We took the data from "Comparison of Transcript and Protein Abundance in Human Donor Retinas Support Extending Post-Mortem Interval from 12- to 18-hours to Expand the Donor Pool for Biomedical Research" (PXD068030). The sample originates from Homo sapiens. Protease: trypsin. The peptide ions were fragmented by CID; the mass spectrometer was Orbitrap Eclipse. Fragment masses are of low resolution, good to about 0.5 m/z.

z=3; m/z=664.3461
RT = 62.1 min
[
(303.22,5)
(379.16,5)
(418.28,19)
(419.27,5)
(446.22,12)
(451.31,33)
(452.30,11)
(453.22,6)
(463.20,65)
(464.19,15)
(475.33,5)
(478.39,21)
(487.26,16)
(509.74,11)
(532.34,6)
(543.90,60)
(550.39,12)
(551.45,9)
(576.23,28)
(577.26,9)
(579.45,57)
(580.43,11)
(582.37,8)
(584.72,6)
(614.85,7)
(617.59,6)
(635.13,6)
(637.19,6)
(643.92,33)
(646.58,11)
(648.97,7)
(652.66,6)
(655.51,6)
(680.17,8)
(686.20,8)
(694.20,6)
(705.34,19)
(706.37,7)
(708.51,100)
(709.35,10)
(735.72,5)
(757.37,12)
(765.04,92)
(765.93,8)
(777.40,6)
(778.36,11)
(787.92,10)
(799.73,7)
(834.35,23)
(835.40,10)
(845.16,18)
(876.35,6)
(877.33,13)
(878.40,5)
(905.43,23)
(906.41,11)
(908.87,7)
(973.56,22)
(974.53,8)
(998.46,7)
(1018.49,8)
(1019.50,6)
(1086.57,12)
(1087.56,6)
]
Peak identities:
y2 303.22
y3 463.20
y4 576.23
y5 705.34
y6 834.35
y7 905.43
y8 1018.49
y8++ 509.74
b1 418.28
b2 475.33
b5 757.37
b7 973.56
b7++ 487.26
b8 1086.57
b8++ 543.90
b9++ 579.45
b10++ 643.92
b11++ 708.51
b12++ 765.04
b13++ 845.16
b14++ 908.87
y3-NH3 446.22
y14-H2O++ 778.36
b7-H2O++ 478.39
b1 isotope 419.27
y3 isotope 464.19
y4 isotope 577.26
y5 isotope 706.37
y6 isotope 835.40
y7 isotope 906.41
b7 isotope 974.53
y8 isotope 1019.50
b8 isotope 1087.56
Proposed sequence: [TMTpro]-LGPGQSEIAEELC[Carbamidomethyl]QR
Confidence: secure
PTMs: a TMTpro tag on the N-terminus and carbamidomethylation on C13
Molecular formula: C77[13C]7H140N22[15N]2O29S
Theoretical neutral mass: 1990.0114 Da
Bond coverage: 11 of 14
Protein: Myomegalin (PDE4DIP, Q5VU43)
Location: 605-619
Stretches of unproven order: P3-Q5, S6-E7